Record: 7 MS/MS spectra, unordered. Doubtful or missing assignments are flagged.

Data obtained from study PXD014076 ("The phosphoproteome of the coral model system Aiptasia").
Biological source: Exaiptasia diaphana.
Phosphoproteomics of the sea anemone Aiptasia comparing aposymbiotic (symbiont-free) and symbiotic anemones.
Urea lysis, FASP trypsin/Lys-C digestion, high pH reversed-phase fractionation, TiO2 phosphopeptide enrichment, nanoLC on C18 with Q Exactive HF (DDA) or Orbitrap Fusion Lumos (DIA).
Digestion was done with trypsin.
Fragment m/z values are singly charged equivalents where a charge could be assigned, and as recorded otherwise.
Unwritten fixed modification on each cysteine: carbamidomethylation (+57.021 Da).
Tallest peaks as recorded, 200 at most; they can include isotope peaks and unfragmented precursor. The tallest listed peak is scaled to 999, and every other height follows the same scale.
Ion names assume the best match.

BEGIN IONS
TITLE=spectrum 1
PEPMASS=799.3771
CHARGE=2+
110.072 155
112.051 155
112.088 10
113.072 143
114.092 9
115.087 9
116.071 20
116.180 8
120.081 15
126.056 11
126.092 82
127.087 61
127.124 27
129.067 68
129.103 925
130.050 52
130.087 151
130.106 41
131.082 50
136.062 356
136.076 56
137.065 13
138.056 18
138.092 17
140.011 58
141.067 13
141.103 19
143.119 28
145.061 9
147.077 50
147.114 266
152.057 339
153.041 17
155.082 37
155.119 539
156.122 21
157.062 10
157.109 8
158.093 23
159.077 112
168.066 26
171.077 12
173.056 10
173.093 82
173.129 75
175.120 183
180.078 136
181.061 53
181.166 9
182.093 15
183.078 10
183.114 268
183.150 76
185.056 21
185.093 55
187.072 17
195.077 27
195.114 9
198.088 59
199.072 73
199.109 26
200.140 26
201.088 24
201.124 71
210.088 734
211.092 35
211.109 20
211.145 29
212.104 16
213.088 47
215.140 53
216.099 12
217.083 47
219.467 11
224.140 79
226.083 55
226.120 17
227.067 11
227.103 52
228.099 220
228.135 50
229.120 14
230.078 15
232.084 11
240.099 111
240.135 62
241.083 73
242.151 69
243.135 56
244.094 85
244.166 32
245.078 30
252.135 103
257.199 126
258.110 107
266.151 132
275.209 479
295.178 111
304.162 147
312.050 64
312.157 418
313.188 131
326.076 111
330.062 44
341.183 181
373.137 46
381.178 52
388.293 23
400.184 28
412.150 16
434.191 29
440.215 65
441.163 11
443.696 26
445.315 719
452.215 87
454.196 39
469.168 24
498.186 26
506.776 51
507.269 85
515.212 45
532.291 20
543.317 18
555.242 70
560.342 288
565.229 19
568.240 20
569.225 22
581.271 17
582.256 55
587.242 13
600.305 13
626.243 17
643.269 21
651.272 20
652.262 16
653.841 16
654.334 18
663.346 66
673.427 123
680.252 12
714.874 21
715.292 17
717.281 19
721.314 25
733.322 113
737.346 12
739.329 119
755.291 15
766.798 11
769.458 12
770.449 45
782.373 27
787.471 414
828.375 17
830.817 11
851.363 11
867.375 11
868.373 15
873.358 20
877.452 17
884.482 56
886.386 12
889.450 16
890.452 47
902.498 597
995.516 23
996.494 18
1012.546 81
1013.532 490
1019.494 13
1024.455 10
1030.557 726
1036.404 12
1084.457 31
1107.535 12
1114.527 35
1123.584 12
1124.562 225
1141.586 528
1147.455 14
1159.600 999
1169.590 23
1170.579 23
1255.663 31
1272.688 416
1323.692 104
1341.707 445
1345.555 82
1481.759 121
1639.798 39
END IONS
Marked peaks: y1-H2O (129.103) | y1-NH3 (130.087) | y1-H2O isotope (130.106) | a2 (131.082) | b2-H2O (141.067) | int(DG-CO) (145.061) | y1 (147.114) | b2 (159.077) | int(DG) (173.056) | int(NL-CO) (200.140) | int(LD-CO) (201.124) | int(IE-CO) (215.140) | int(QD-CO) (216.099) | b3-H3PO4 (228.099) | int(NL) (228.135) | int(LD) (229.120) | int(DN) (230.078) | int(EQ-H2O) (240.099) | int(IE) (243.135) | int(QD) (244.094) | y2-H2O (257.199) | int(EQ) (258.110) | y2 (275.209) | b3 (326.076) | b4-H3PO4 (341.183) | int(EQD) (373.137) | y3 (388.293) | int(NLDG) (400.184) | y4 (445.315) | y9-H2O 2+ (506.776) | y9-NH3 2+ (507.269) | y5-NH3 (543.317) | y5 (560.342) | y6 (673.427) | y13-H3PO4 2+ (714.874) | y7-H2O (769.458) | y7-NH3 (770.449) | y7 (787.471) | y8-H2O (884.482) | y8 (902.498) | y9-H2O (1012.546) | y9-NH3 (1013.532) | y9 (1030.557) | y10-H2O (1141.586) | y10 (1159.600) | y11-NH3 (1255.663) | y11 (1272.688) | y12-H3PO4 (1341.707)
What it could be:
1. ASS[Phospho]IEQDNLDGIKK 95%
Mods: phosphorylation on S3 | Theoretical neutral mass: 1596.7396 Da | Error: +0.0 ppm | Order not shown by the fragments: A1-S2

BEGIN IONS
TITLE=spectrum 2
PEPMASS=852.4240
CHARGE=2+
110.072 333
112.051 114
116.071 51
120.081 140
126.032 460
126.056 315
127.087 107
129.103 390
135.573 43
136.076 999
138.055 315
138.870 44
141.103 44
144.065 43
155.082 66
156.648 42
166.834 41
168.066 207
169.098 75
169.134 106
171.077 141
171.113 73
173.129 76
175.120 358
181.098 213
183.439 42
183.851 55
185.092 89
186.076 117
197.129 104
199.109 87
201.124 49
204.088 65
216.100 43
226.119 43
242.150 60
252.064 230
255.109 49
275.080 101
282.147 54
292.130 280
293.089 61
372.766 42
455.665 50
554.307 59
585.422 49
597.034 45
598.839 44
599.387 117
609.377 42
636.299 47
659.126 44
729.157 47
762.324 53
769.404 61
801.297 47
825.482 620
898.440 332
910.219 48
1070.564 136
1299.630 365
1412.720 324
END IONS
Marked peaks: immonium Y (136.076) | y1 (175.120) | b2 (292.130) | y5 (599.387) | y7 (825.482) | y9 (1070.564) | y12 (1299.630) | y13 (1412.720)
What it could be:
1. YQIGGDNMPEPITIR 90%
Mods: none | Theoretical neutral mass: 1702.8349 Da | Error: -0.8 ppm | Organism: Exaiptasia diaphana | Order not shown by the fragments: Y1-Q2, G4-D6, N7-M8, P9-E10, P11-I14

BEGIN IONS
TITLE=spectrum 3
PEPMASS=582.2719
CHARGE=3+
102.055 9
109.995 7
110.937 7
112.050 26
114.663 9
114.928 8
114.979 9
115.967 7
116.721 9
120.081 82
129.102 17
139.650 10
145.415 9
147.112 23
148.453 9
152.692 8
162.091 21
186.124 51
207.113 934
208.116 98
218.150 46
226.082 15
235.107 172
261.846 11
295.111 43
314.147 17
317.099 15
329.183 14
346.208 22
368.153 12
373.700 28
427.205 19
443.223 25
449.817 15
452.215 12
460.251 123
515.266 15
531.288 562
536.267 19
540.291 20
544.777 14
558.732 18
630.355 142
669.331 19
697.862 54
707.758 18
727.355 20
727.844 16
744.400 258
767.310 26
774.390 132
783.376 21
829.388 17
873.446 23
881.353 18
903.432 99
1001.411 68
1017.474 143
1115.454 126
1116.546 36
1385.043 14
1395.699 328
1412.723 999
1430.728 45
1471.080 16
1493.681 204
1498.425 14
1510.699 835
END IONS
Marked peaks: immonium E (102.055) | immonium F (120.081) | y1-H2O (129.102) | y1 (147.112) | a2 (207.113) | a2 isotope (208.116) | y2 (218.150) | b2 (235.107) | int(ANQ) (314.147) | y3-NH3 (329.183) | y3 (346.208) | y4-NH3 (443.223) | b9-H3PO4 2+ (452.215) | y4 (460.251) | y5 (531.288) | y6 (630.355) | y7 (744.400) | b8-H3PO4 (774.390) | y15 2+ (829.388) | y8 (873.446) | b9-H3PO4 (903.432) | b9 (1001.411) | b10-H3PO4 (1017.474) | b10 (1115.454) | b11-H3PO4 (1116.546) | y14-H3PO4 (1412.723) | y14-NH3 (1493.681) | y14 (1510.699)
What it could be:
1. SFGSRGS[Phospho]LENVANQAK 50%
2. SFGS[Phospho]RGSLENVANQAK 45%
Organism: Exaiptasia diaphana

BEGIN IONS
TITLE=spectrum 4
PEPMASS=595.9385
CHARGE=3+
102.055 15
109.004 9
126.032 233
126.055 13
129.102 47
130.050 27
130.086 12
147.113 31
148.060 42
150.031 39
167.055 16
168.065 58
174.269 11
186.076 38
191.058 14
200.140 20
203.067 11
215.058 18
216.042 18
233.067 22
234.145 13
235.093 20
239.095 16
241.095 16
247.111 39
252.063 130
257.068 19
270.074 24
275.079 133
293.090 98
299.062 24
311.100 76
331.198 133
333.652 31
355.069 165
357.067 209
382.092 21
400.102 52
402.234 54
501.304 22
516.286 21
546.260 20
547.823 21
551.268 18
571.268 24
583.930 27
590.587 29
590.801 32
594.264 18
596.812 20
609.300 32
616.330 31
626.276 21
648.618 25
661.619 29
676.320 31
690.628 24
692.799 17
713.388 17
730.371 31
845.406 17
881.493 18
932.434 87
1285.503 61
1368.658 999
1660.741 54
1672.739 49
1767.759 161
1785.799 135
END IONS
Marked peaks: y1-H2O (129.102) | y1-NH3 (130.086) | y1 (147.113) | y2 (234.145) | y3 (331.198) | b5 2+ (333.652) | y4 (402.234) | y5 (501.304) | b4 (551.268) | b11-H3PO4 2+ (594.264) | y6 (616.330) | y7 (730.371) | y8 (845.406) | y9 (932.434) | b11 (1285.503) | precursor (1785.799)
What it could be:
1. RKS[Phospho]VDSTSDNDVAPSK 85%
Mods: phosphorylation on S3 | Theoretical neutral mass: 1784.7942 Da | Error: -0.3 ppm | Order not shown by the fragments: R1-V4, S6-T7

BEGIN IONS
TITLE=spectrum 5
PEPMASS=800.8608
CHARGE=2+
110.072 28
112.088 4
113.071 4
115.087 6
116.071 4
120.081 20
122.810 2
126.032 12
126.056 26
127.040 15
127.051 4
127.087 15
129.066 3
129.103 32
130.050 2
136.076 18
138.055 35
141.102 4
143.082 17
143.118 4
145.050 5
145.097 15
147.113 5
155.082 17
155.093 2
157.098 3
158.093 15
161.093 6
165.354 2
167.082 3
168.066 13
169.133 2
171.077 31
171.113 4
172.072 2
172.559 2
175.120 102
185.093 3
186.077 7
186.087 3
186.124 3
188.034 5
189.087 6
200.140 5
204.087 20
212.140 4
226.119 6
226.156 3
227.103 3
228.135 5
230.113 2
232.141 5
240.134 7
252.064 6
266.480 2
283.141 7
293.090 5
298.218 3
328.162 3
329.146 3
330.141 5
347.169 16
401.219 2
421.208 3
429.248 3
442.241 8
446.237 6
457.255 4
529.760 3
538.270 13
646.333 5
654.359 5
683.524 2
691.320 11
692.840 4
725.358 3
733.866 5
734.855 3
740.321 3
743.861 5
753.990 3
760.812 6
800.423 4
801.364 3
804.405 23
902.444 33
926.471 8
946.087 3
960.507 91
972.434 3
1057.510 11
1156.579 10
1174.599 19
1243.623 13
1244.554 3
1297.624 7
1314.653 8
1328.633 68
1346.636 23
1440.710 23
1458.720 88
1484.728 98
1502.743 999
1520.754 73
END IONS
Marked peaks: immonium R-NH3 (112.088) | y1-NH3 (158.093) | a2 (161.093) | b2-H2O (171.077) | y1 (175.120) | b2 (189.087) | b4-H3PO4 (329.146) | y3-NH3 (330.141) | y3 (347.169) | y4 (446.237) | y9-NH3 2+ (529.760) | y9 2+ (538.270) | y6 (691.320) | y7 (804.405) | b9-H3PO4 (926.471) | y8 (960.507) | b10-H3PO4 (1057.510) | b11-H3PO4 (1156.579) | y10 (1174.599) | y11-H3PO4 (1243.623) | y12-H3PO4 (1314.653) | b13-H3PO4 (1328.633)
What it could be:
1. TSAS[Phospho]VDRLNMVGDR 40%
2. TS[Phospho]ASVDRLNMVGDR 30%
3. T[Phospho]SASVDRLNMVGDR 25%

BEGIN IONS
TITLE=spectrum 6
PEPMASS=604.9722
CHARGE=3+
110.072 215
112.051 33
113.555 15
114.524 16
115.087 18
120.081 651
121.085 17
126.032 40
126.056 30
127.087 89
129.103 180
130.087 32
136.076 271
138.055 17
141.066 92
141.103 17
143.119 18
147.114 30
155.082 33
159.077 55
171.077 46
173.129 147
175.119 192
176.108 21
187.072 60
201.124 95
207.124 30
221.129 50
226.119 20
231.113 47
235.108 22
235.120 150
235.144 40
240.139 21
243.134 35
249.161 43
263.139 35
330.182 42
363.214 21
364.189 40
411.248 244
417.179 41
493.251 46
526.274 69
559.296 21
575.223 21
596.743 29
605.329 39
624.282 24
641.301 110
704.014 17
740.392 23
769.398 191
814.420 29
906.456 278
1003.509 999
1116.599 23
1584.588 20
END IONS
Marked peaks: immonium H (110.072) | immonium F (120.081) | immonium F isotope (121.085) | immonium Y (136.076) | a2 (159.077) | int(TV-CO) (173.129) | y1 (175.119) | b2 (187.072) | int(TV) (201.124) | int(PH-CO) (207.124) | int(PH) (235.120) | int(VY-CO) (235.144) | int(VY) (263.139) | int(PHK) (363.214) | int(TVY) (364.189) | y3 (411.248) | b4-H2O (417.179) | y8-H2O 2+ (493.251) | y4 (526.274) | y5-NH3 (624.282) | y5 (641.301) | y12 2+ (740.392) | y6 (769.398) | y7 (906.456) | y8 (1003.509) | y9 (1116.599)
What it could be:
1. ADFTVYLPHKDDHVR 99%
Mods: none | Theoretical neutral mass: 1811.8955 Da | Error: -0.4 ppm | Order not shown by the fragments: A1-D2, T4-Y6, H13-V14

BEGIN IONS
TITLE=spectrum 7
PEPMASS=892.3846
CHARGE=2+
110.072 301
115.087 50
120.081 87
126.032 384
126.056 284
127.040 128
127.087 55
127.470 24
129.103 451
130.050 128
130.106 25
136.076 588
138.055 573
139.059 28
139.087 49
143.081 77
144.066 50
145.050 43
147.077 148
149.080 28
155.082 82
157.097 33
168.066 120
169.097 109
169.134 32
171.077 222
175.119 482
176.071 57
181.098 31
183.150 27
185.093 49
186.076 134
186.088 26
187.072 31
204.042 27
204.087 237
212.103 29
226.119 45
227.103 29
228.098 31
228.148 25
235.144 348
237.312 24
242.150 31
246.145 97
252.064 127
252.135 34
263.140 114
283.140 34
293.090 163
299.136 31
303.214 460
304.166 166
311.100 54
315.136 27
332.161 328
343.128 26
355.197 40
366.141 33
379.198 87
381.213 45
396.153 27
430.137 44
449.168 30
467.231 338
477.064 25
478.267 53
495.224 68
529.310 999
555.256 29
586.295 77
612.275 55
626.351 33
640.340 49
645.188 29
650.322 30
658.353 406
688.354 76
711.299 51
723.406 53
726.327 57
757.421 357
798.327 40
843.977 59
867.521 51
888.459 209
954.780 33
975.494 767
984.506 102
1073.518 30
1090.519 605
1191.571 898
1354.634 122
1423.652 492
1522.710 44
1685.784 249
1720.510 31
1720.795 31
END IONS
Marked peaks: immonium Y (136.076) | y1 (175.119) | int(EP) (227.103) | a2 (235.144) | b2 (263.140) | y2 (303.214) | b3-H3PO4 (332.161) | int(PEK) (355.197) | b3 (430.137) | b4-H3PO4 (495.224) | y4 (529.310) | y5-H2O (640.340) | y5 (658.353) | b6-H3PO4 (711.299) | y6 (757.421) | b7-H3PO4 (798.327) | y7 (888.459) | y8 (975.494) | y9 (1090.519) | y10 (1191.571) | y11 (1354.634) | y12-H3PO4 (1423.652) | y13-H3PO4 (1522.710)
What it could be:
1. YVS[Phospho]YTDSMVEPEKR 99%
Mods: phosphorylation on S3 | Theoretical neutral mass: 1782.7536 Da | Error: +0.6 ppm | Order not shown by the fragments: Y1-V2, P11-E12